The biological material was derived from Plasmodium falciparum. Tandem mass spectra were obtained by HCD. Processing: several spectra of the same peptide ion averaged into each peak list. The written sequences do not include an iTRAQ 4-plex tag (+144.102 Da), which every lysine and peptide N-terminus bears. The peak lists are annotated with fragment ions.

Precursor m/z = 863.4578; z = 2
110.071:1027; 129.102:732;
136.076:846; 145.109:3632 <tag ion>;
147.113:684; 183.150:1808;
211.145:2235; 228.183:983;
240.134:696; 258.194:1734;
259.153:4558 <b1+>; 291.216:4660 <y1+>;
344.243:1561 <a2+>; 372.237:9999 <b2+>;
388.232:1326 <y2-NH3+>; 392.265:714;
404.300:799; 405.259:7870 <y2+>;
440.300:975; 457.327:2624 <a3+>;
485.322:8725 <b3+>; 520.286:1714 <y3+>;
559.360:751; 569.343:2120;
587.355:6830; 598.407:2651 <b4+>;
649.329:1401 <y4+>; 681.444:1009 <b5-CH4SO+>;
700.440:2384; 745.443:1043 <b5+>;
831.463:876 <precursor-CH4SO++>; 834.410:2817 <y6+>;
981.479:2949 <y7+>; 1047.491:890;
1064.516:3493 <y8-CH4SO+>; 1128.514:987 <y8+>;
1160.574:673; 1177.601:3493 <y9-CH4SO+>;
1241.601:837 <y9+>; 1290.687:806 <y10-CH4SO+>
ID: NLIIM[Oxidation]FGQEDNK (0.99)
Modifications: oxidation on M5
Backbone bonds with an ion: 10 of 11
Stretches of unproven order: G7-Q8